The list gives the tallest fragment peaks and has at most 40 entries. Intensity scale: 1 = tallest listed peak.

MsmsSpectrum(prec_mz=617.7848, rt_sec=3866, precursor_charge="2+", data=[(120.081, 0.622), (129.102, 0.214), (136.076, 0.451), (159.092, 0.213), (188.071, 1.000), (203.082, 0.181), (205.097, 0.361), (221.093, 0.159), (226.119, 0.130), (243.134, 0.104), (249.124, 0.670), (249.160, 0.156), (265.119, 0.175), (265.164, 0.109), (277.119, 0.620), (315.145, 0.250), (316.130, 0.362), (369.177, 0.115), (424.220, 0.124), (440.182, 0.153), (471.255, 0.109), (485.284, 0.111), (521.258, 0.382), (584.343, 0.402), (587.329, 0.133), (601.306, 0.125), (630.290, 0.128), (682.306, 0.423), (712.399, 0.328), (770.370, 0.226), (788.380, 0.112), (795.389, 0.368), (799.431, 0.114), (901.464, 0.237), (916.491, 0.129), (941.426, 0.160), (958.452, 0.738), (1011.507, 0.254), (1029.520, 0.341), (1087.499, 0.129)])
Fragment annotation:
| m/z | ion |
|---|---|
| 424.22 | y3 +NKY |
| 795.39 | y6 +IEE |
| 958.45 | y7 +Y |
| 1087.50 | y8 +E |
| 277.12 | b2 +FE |
| 440.18 | b3 +Y |
| 682.31 | b5 +IE |
| 941.43 | y7-NH3 |
| 249.12 | a2 |
| 243.13 | internal IE |
| 120.08 | imm. F |
| 136.08 | imm. Y |
Top candidate: FEYIEENKY
Posterior probability: 0.99
Mods: none
Molecular formula: C58H79N11O19
Calculated monoisotopic mass: 1233.5554 Da
Precursor mass error: -0.3 ppm
Explained intensity: 41%
Bond coverage: 5 of 8
Protein: Heterogeneous nuclear ribonucleoprotein U (HNRNPU, Q00839)
Location: 258-266
Organism: Homo sapiens
Residues whose order the peaks leave open: I4-E5, N7-Y9

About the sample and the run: The sample is from Homo sapiens. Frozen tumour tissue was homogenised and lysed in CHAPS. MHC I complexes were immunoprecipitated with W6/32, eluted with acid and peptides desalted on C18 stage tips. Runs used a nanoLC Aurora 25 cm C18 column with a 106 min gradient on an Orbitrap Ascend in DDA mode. Experimental condition: material: primary tumor tissue (large intestine); clinical group: colorectal adenocarcinoma; extract: HLA class I peptides (W6/32 immunoprecipitation). No digest: the peptides were measured without adding a protease. The experiment used Orbitrap Ascend as its mass spectrometer.